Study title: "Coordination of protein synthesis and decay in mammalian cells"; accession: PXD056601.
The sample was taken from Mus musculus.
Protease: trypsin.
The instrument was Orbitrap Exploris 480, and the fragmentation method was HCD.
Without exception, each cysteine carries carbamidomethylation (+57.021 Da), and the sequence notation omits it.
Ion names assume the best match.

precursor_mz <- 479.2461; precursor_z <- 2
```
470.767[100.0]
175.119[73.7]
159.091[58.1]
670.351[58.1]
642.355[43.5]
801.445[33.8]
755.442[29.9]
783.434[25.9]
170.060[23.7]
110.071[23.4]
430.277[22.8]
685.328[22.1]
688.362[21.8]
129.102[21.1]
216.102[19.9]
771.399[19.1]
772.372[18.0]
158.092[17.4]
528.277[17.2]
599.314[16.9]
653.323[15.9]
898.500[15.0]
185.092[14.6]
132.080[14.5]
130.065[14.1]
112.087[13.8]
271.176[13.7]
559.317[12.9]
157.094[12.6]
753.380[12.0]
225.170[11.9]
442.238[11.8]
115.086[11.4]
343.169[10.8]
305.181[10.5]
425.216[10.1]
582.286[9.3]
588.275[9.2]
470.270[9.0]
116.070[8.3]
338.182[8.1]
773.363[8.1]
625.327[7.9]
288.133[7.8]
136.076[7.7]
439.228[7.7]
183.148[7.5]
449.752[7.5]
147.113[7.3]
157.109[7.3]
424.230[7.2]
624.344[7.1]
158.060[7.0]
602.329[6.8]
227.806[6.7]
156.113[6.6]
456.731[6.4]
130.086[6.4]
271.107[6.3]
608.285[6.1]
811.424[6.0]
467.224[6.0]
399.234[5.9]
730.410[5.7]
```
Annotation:
y1 +K: 147.11
y3 +TG: 305.18
y4 +H: 442.24
y6 +SL: 642.36
y7 +E: 771.40
y1-H2O: 129.10
y1-NH3: 130.09
y4-H2O: 424.23
y4-NH3: 425.22
y6-H2O: 624.34
y6-NH3: 625.33
a2: 288.13
int SLH: 338.18
int SLHT: 439.23
int ESLH: 467.22
immonium H: 110.07
immonium W: 159.09
Sequences that fit:
  WESLHTGK (strong)
Modified residues: none; Precursor error: +6.3 ppm; Intensity explained: 24%; Cleavages seen: 5 of 7; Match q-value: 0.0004; Protein's organism: Mus musculus
Probable co-eluting peptide: RLEEAALR (2+, m/z 479.28): y1 175.12, b3 399.23, y4 430.28, b4 528.28, y5 559.32, b5 599.31, b6 670.35, y6 688.36, b7 783.43, y7 801.45